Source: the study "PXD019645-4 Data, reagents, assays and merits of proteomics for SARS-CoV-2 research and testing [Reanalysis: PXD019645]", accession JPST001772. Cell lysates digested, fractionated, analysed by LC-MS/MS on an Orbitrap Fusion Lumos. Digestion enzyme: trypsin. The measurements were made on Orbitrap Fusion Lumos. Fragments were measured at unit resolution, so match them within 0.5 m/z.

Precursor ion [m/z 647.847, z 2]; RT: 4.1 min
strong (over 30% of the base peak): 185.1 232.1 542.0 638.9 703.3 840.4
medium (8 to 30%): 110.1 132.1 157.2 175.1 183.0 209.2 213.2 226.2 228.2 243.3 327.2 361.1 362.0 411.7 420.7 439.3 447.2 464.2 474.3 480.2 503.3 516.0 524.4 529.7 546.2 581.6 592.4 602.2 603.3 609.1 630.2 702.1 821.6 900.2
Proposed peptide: VLNQHTQLEGR
Certainty: confident, 99%
Chemical formula: C54H91N19O18
Explained intensity: 59%
Bonds covered: 9 of 10
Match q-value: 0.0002
Precursor neutral mass: 1293.679 Da
Ions assigned: 175.1 -> y(1) | 232.1 -> y(2) | 361.1 -> y(3) | 474.3 -> y(4) | 602.2 -> y(5) | 703.3 -> y(6) | 840.4 -> y(7) | 420.7 -> y(7)²⁺ | 542.0 -> y(9)²⁺ | 213.2 -> b(2) | 327.2 -> b(3) | 592.4 -> b(5) | 157.2 -> y(1)-H2O | 185.1 -> a(2) | 638.9 -> prec-H2O²⁺ | 110.1 -> H immonium